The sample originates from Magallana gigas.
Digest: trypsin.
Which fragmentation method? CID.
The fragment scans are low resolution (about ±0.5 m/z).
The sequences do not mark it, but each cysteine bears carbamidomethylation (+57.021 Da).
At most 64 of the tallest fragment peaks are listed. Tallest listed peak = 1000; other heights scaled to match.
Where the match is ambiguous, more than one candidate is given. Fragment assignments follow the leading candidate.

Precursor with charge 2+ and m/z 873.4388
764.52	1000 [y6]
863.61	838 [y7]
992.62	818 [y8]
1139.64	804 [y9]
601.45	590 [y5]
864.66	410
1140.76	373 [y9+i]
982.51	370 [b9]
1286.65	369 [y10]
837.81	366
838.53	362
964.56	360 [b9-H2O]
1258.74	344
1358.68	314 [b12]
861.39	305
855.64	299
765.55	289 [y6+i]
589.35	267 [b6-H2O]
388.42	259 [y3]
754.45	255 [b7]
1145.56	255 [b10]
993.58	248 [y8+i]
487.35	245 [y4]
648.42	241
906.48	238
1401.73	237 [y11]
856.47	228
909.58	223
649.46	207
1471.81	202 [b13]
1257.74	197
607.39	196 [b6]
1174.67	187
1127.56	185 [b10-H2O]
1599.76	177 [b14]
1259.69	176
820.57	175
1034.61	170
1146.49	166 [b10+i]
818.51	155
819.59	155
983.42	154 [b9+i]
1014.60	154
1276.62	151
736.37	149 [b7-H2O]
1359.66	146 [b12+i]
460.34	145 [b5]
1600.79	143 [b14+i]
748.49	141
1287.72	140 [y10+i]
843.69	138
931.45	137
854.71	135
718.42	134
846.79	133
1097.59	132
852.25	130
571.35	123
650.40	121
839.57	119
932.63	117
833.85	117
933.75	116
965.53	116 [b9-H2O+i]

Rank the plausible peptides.
#1 SGSLDFFEVYNVLQK (very high)

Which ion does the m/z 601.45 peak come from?
The signal at m/z 601.45 corresponds to y5, namely the last 5 residues (NVLQK), charge 1+.

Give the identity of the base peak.
The signal at m/z 764.52 is annotated y6: the last 6 residues (YNVLQK), charge 1+.

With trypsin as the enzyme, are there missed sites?
No.